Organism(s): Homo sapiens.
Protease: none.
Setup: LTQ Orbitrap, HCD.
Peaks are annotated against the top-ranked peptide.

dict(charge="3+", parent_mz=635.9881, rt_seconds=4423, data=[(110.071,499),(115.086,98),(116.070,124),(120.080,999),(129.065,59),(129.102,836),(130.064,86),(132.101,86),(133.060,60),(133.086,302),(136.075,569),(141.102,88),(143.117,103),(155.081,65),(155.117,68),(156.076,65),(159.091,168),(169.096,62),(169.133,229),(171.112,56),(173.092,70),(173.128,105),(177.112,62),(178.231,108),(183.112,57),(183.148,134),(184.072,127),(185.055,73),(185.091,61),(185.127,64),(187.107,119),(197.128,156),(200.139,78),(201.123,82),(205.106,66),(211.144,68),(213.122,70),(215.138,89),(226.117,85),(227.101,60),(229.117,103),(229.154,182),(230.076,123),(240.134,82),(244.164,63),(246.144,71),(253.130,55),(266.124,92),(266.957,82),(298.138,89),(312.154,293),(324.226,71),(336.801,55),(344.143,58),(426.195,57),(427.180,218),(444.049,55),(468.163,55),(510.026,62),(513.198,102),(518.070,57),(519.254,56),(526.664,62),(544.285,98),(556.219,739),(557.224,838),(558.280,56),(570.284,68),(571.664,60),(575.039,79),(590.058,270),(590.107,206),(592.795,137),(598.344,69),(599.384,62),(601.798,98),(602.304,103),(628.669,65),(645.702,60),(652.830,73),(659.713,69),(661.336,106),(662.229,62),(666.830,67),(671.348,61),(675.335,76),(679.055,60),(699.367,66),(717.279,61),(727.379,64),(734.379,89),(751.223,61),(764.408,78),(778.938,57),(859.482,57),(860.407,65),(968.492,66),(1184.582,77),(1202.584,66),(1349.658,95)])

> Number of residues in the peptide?
Residues: 16.

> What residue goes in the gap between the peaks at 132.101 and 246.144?
The residue mass of asparagine (N) is 114.043, which matches the gap of 114.043.

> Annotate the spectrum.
{"110.071": "H immonium", "120.080": "F immonium", "132.101": "y1", "229.117": "y2-NH3", "246.144": "y2", "253.130": "b4-H2O(2+)", "266.124": "b2", "312.154": "int(PVD)", "344.143": "y3-NH3", "426.195": "int(PVDN)", "558.280": "b9(2+)", "592.795": "b10-H2O(2+)", "601.798": "b10(2+)", "602.304": "b10(2+) M+1", "675.335": "b11(2+)", "764.408": "b6", "968.492": "b8", "1184.582": "b10-H2O", "1202.584": "b10", "1349.658": "b11"}

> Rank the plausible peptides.
1) HQKEIQGFFSFPVDNL 99%

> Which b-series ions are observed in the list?
b2, b6, b8, b9, b10 and b11.

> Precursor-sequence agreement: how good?
The calculated m/z is 635.9880, so the error is +0.2 ppm.

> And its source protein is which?
Phosphoribosyl pyrophosphate synthase-associated protein 1 (PRPSAP1, Q14558), residues 136 to 151.

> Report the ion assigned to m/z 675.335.
The peak at m/z 675.335 is the ion b11(2+), which here means the first 11 residues (HQKEIQGFFSF), charge 2+.